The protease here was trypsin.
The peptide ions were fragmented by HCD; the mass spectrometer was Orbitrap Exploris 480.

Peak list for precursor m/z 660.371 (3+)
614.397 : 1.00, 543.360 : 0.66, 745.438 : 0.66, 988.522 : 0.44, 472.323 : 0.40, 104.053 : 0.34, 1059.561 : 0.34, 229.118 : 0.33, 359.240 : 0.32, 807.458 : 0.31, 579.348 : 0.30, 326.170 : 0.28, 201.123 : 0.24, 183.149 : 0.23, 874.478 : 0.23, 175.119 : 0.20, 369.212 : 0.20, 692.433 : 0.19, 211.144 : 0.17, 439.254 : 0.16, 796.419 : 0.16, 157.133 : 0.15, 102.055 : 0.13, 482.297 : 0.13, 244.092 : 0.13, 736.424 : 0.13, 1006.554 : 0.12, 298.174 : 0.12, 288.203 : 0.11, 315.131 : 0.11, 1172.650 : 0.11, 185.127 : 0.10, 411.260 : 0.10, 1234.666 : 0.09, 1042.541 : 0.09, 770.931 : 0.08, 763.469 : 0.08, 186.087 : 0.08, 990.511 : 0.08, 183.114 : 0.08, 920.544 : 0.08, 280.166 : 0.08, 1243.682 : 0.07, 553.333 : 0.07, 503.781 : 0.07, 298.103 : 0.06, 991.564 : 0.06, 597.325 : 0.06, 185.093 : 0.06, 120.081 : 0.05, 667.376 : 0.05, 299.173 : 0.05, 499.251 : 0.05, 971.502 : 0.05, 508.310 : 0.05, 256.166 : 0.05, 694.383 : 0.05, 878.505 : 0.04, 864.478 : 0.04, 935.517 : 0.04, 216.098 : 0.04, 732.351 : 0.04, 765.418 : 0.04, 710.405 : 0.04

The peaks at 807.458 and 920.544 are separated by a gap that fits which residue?
Difference 113.086, in line with leucine or isoleucine (L/I) (residue mass 113.084).

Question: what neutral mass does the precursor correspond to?
By the relation M = (m/z − 1.00728) × 3, M is 1978.091 Da.

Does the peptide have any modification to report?
No modifications to list.

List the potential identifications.
LDPLPSLAIANEMAAIALR
Chance of being right: 99%

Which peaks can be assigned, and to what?
102.06 (Imm-E); 104.05 (Imm-M); 157.13 (int LA-CO); 175.12 (y1+); 183.15 (int PL-CO); 185.09 (int PS); 185.13 (int LA); 186.09 (int AN); 201.12 (a2+); 211.14 (int PL); 216.10 (int NE-CO); 229.12 (b2+); 244.09 (int NE); 256.17 (int AIA); 288.20 (y2+); 298.17 (a3+); 299.17 (int IAN); 315.13 (int ANE); 326.17 (b3+); 359.24 (y3+); 369.21 (int PSLA); 411.26 (a4+); 439.25 (b4+); 472.32 (y4+); 482.30 (int PSLAI); 508.31 (int PLPSL); 543.36 (y5+); 553.33 (int PSLAIA); 579.35 (int PLPSLA); 614.40 (y6+); 736.42 (b7+); 745.44 (y7+); 770.93 (y15++); 807.46 (b8+); 874.48 (y8+); 920.54 (b9+); 971.50 (y9-NH3+); 988.52 (y9+); 1042.54 (y10-NH3+); 1059.56 (y10+); 1172.65 (y11+); 1234.67 (b12+); 1243.68 (y12+)

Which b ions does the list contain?
b2, b3, b4, b7, b8, b9 and b12.

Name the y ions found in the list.
y1, y2, y3, y4, y5, y6, y7, y8, y9, y10, y11, y12 and y15.

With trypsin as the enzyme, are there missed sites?
No missed sites.